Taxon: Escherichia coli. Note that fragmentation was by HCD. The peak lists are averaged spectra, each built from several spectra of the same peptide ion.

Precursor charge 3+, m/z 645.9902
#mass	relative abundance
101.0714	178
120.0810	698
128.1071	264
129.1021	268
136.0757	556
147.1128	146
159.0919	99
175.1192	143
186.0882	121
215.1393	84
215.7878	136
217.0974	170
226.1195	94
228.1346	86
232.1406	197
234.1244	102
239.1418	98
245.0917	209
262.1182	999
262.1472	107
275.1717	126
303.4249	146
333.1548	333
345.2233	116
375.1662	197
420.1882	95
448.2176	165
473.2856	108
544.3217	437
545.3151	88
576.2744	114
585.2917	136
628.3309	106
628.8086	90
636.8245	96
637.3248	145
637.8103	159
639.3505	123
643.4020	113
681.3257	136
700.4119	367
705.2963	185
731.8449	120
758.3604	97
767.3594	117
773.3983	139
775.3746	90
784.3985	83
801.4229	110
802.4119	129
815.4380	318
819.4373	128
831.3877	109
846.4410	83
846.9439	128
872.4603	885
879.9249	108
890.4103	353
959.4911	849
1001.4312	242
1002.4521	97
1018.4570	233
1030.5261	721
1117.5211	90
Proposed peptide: QKQTGLYVQDQAQWDK - near certain, 99%
Mods: none
Bonds covered: 7 of 15
Order not shown by the fragments: Q1-Y7, Q11-A12, W14-D15
Peak labels: 101.0714 = a1, 120.0810 = b2-H2O^2, 129.1021 = y1-H2O, 136.0757 = imm(Y), 147.1128 = y1, 159.0919 = imm(W), 448.2176 = y3, 576.2744 = y4, 636.8245 = b11-NH3^2, 637.3248 = b11-NH3^2+i, 639.3505 = b6-NH3, 758.3604 = y6-NH3, 767.3594 = y13-H2O^2, 775.3746 = y6, 801.4229 = b7-H2O, 802.4119 = b7-NH3, 819.4373 = b7, 831.3877 = y14-H2O^2, 890.4103 = y7, 1001.4312 = y8-NH3, 1018.4570 = y8, 1117.5211 = y9